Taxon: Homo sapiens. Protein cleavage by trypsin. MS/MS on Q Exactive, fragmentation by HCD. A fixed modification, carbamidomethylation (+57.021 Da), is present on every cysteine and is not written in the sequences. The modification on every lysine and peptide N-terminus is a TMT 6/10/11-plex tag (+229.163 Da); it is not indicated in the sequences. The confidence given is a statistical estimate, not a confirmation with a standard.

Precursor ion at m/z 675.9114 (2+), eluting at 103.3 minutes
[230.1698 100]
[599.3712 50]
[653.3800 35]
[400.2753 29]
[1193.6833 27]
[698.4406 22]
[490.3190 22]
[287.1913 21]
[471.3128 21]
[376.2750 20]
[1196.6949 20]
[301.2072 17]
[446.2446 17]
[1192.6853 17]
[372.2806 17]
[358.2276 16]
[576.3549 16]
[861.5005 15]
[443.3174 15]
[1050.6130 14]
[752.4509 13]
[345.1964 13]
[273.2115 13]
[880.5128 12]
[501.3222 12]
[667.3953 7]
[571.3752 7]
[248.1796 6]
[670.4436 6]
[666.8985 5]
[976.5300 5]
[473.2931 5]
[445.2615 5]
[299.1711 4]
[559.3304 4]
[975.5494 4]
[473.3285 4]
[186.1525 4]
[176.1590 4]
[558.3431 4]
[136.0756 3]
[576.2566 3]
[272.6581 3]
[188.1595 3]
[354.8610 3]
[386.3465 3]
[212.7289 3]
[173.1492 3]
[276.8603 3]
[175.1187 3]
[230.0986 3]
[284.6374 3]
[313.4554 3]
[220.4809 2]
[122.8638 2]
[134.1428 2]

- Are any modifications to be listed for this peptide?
  No.

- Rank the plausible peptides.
  * AGLQVYNK 0.99

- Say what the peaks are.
  immonium Y = 136.0756; intact tag = 230.1698; a1 = 273.2115; internal GLQ = 299.1711; b1 = 301.2072; b2 = 358.2276; y1 = 376.2750; a3 = 443.3174; b3 = 471.3128; y2-NH3 = 473.2931; y2 = 490.3190; a4 = 571.3752; b4 = 599.3712; y3 = 653.3800; prec-H2O^2 = 666.8985; prec-NH3^2 = 667.3953; a5 = 670.4436; b5 = 698.4406; y4 = 752.4509; b6 = 861.5005; y5 = 880.5128; b7 = 975.5494; y7 = 1050.6130

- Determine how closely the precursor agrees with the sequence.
  Calculation gives m/z 675.9109, hence an error of +0.7 ppm.